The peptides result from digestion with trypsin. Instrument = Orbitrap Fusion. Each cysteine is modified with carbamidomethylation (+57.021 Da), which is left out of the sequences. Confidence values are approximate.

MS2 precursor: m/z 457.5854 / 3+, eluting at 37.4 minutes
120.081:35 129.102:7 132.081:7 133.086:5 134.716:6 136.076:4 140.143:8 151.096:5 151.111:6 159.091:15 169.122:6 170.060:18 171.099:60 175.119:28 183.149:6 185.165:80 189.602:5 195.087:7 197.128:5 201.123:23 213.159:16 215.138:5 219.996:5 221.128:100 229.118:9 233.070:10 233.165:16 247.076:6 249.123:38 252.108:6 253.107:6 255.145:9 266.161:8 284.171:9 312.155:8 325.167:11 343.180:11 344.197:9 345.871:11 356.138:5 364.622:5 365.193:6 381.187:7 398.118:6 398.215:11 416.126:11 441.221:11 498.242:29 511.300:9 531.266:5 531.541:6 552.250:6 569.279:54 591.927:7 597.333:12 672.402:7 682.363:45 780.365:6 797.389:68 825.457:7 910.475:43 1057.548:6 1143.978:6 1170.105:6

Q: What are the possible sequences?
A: VITFIDLAGHER (high)

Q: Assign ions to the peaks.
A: 221.128 int TF-CO | 185.165 a2 | 797.389 y7 | 569.279 y5 | 682.363 y6 | 910.475 y8 | 249.123 int TF | 120.081 imm. F | 498.242 y4 | 175.119 y1 | 201.123 int ID-CO | 213.159 b2 | 441.221 y3 | 229.118 int ID | 195.087 int GH | 780.365 y7-NH3 | 552.250 y5-NH3 | 1057.548 y9 | 215.138 int IT | 197.128 int IT-H2O

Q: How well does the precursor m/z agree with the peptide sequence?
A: Theoretical m/z 457.5857; mass error -0.7 ppm.